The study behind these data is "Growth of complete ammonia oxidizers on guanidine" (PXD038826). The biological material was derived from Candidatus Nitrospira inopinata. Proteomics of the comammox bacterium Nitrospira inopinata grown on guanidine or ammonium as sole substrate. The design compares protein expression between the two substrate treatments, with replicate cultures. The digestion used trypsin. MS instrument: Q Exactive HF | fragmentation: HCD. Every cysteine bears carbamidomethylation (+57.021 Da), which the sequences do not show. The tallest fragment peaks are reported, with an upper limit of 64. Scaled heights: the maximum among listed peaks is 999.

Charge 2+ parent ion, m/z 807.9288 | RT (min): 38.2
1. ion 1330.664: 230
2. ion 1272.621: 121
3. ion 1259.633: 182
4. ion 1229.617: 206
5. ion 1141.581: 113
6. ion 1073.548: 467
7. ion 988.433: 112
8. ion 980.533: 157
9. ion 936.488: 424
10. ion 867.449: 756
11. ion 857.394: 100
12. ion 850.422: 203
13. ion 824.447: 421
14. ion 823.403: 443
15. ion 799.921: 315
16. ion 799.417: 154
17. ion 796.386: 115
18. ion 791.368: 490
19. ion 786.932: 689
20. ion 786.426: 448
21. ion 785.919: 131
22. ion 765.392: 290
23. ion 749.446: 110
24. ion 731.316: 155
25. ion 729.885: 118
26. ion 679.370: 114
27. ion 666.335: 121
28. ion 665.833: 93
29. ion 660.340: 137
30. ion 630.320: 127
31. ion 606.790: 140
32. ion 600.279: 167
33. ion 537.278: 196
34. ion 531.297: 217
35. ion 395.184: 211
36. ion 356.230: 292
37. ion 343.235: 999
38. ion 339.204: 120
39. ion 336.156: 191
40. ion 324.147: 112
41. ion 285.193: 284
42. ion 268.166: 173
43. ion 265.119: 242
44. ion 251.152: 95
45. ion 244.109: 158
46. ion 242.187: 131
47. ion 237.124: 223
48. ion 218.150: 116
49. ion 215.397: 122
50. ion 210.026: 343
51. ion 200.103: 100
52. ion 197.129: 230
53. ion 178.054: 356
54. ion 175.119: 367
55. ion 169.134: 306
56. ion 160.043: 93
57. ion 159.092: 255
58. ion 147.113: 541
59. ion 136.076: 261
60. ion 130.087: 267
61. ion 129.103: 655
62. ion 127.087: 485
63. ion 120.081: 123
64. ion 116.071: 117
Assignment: [+43.0058]-LKAWHIYEGMPVK
Conf.: weak, 60%
Also possible: LK[+43.0058]AWHIYEGMPVK (very weak, 25%)
From protein: Putative Efflux transporter, membrane fusion protein (NITINOP_0488, A0A0S4KQK5)
Position in protein: 101-113
Organism: Candidatus Nitrospira
Peak assignments for the leading candidate: y1 147.113, y3 343.235, y5 531.297, y6 660.340, y7 823.403, y8 936.488, y9 1073.548, y9^2+ 537.278, y10 1259.633, y10^2+ 630.320, y11 1330.664, y11^2+ 665.833, y12^2+ 729.885, b2 285.193, b3 356.230, b5 679.370, b9 1141.581, b10 1272.621, y1-17 130.087, b2-17 268.166, b3-17 339.204, a1 129.103, precursor-17^2+ 799.417, int PV-28 169.134, int PV 197.129, int HI 251.152, int WH 324.147, int AWH 395.184, imm. Y 136.076, imm. W 159.092, y11^2+ M+1 666.335